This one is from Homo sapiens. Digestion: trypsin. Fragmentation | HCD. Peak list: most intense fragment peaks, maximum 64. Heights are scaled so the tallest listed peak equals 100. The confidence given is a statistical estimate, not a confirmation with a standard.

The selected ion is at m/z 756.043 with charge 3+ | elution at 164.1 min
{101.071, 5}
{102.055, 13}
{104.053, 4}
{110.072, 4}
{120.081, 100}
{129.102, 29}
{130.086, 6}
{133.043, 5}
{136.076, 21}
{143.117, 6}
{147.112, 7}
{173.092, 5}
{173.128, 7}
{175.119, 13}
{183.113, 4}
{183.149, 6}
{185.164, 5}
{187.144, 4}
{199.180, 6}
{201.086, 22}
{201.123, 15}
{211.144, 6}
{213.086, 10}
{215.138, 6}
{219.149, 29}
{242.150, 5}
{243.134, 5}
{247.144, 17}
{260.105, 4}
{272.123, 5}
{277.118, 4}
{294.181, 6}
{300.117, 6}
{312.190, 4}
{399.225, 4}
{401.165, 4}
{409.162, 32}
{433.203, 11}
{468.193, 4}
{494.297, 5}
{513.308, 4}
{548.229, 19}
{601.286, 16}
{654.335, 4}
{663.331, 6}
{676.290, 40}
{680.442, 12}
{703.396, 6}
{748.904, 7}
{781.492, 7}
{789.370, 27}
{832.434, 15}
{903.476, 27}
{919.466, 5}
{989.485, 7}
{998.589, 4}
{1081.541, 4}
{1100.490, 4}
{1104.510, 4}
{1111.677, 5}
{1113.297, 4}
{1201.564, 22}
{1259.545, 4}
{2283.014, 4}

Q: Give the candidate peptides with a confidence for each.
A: FVPLTSIC[Carbamidomethyl]FPDSLLQDEER
Match confidence: 99%
Close rivals: none close

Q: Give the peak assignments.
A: y1 at 175.119; y3 at 433.203; y4 at 548.229; y5 at 676.290; y6 at 789.370; y8 at 989.485; y9 at 1104.510; y10 at 1201.564; y10²⁺ at 601.286; b2 at 247.144; a2 at 219.149; SI-CO internal at 173.128; SI-H2O internal at 183.113; PL-CO internal at 183.149; LT-CO internal at 187.144; SI internal at 201.123; PL internal at 211.144; PD internal at 213.086; LT internal at 215.138; LQ internal at 242.150; PLT-H2O internal at 294.181; PDS internal at 300.117; PLT internal at 312.190; PLTS internal at 399.225; Q immonium at 101.071; E immonium at 102.055; F immonium at 120.081; C(cam) immonium at 133.043

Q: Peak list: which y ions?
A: y1, y3, y4, y5, y6, y8, y9 and y10.

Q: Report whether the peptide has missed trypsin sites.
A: Missed sites: 0.